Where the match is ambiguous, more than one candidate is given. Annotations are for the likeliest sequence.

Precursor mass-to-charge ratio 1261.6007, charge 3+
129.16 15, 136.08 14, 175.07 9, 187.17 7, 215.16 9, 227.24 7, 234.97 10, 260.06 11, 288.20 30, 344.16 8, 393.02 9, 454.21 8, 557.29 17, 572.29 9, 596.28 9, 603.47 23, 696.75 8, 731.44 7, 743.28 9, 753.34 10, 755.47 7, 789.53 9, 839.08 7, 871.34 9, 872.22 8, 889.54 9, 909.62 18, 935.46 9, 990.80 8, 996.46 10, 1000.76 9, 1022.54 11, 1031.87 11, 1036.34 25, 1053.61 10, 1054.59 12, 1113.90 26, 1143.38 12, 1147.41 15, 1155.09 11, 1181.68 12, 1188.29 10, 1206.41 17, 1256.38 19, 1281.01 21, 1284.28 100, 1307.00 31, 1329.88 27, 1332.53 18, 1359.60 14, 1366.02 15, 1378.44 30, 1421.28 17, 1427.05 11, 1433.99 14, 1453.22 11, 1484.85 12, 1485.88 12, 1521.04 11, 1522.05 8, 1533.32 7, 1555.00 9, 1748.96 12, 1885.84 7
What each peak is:
- y1, 175.07
- y2, 288.20
- y5, 557.29
- y7, 743.28
- y13²⁺, 696.75
- y15²⁺, 789.53
- y20²⁺, 1113.90
- y27³⁺, 990.80
- y31³⁺, 1147.41
- b2, 215.16
- b3, 344.16
- b5, 572.29
- b27²⁺, 1521.04
- a2, 187.17
- y11²⁺ or b11-H2O²⁺, 603.47
- imm(Y), 136.08
Potential peptides:
1. TLEVEIEPGVRDSMEYPFIGEGEPHIDGEPGDLR [90%]
Modified residues: none; Theoretical neutral mass: 3781.7781 Da; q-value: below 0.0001; From protein: DnaJ homolog subfamily B member 11 (dnajb11.S, Q6DJN8); Residues: 209-242; Taxon: Xenopus laevis; Precursor neutral mass: 3781.780 Da; Residues the ladder does not order: T1-L2, V4-E5, I6-E7, P8-M14, E15-I19, G20-E21, G22-D27, G28-E29, P30-D32

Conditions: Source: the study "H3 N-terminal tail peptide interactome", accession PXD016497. The sample derives from Xenopus laevis. Experimental condition: material: egg extract; extract: biotinylated H3.3 N-terminal tail peptide pull-down, streptavidin beads. Peptides were generated by digestion with trypsin. Fragmentation was carried out by HCD, with Orbitrap Fusion as the instrument. MS2 resolution: low (0.5 m/z tolerance).